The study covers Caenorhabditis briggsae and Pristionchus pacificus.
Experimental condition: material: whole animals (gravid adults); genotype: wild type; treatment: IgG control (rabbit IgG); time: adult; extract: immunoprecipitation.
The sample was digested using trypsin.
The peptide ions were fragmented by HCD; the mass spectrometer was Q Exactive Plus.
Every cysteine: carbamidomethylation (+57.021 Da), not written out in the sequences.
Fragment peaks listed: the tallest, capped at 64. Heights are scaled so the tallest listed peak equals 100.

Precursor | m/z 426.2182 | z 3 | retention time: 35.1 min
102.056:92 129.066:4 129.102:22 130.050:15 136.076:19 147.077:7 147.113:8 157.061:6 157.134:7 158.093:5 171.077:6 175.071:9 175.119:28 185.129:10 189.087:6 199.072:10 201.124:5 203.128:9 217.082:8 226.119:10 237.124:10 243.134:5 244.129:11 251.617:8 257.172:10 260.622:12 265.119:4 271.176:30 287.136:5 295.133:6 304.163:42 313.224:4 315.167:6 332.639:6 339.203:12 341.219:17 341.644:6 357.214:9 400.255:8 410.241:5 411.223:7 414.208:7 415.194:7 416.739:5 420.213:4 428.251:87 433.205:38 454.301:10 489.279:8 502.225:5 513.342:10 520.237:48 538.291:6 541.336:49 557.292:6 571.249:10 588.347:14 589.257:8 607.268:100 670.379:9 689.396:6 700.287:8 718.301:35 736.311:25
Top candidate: DKLAIESSEER, probability 99%
Modifications: none
Monoisotopic mass: 1275.6307 Da
Error: +1.7 ppm
Cleavages seen: 9 of 10
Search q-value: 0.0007
Measured neutral mass: 1275.633 Da
Order not shown by the fragments: D1-K2
Annotation:
102.056 92 immonium E
129.066 4 unassigned
129.102 22 unassigned
130.050 15 unassigned
136.076 19 unassigned
147.077 7 SS-CO internal
147.113 8 unassigned
157.061 6 SS-H2O internal
157.134 7 LA-CO internal
158.093 5 y(1)-NH3
171.077 6 unassigned
175.071 9 SS internal
175.119 28 y(1)
185.129 10 LA internal
189.087 6 ES-CO internal
199.072 10 ES-H2O internal
201.124 5 unassigned
203.128 9 unassigned
217.082 8 ES internal
226.119 10 b(2)-H2O
237.124 10 unassigned
243.134 5 IE internal
244.129 11 b(2)
251.617 8 y(4)-H2O 2+
257.172 10 unassigned
260.622 12 y(4) 2+
265.119 4 unassigned
271.176 30 unassigned
287.136 5 y(2)-NH3
295.133 6 y(5)-H2O 2+
304.163 42 y(2)
313.224 4 KLA internal
315.167 6 unassigned
332.639 6 unassigned
339.203 12 b(3)-H2O
341.219 17 unassigned
341.644 6 unassigned
357.214 9 b(3)
400.255 8 a(4)
410.241 5 b(4)-H2O
411.223 7 b(4)-NH3
414.208 7 b(8)-NH3 2+
415.194 7 y(3)-H2O
416.739 5 unassigned
420.213 4 p-H2O 3+
428.251 87 b(4)
433.205 38 y(3)
454.301 10 unassigned
489.279 8 unassigned
502.225 5 y(4)-H2O
513.342 10 a(5)
520.237 48 y(4)
538.291 6 unassigned
541.336 49 b(5)
557.292 6 unassigned
571.249 10 unassigned
588.347 14 unassigned
589.257 8 y(5)-H2O
607.268 100 y(5)
670.379 9 b(6)
689.396 6 unassigned
700.287 8 unassigned
718.301 35 y(6)-H2O
736.311 25 y(6)